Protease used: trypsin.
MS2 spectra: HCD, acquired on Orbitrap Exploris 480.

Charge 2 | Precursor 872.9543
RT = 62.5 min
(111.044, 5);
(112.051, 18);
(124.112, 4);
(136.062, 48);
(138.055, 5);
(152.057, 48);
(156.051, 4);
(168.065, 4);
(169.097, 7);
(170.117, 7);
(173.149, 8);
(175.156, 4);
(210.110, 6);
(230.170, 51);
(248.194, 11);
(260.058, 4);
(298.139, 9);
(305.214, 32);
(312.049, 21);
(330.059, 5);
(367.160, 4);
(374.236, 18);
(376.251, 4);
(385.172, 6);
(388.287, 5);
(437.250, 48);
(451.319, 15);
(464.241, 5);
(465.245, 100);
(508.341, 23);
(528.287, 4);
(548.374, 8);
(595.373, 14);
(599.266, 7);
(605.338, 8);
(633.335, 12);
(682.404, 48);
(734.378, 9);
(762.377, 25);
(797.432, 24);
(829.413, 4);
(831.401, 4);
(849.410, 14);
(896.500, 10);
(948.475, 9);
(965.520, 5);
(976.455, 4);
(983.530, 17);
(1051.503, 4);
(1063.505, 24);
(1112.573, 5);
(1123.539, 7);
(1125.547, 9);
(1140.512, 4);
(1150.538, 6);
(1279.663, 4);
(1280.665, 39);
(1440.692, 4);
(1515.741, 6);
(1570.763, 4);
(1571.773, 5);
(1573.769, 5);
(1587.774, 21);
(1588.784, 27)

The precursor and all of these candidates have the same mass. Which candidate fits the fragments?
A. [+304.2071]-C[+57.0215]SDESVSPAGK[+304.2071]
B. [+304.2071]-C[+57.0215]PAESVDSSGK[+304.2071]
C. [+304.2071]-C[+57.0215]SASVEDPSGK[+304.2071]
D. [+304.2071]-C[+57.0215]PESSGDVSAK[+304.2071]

Option: B; peptide: [+304.2071]-C[+57.0215]PAESVDSSGK[+304.2071].

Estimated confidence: 99%
Labelled peaks: 451.319 (y1), 508.341 (y2), 595.373 (y3), 682.404 (y4), 797.432 (y5), 896.500 (y6), 983.530 (y7), 1112.573 (y8), 1280.665 (y10), 465.245 (b1), 633.335 (b3), 762.377 (b4), 849.410 (b5), 948.475 (b6), 1063.505 (b7), 1150.538 (b8), 965.520 (y7-H2O), 831.401 (b5-H2O), 437.250 (a1), 605.338 (a3), 734.378 (a4), 169.097 (int(PA)), 298.139 (int(PAE)), 385.172 (int(PAES)), 599.266 (int(PAESVD)), 305.214 (whole tag)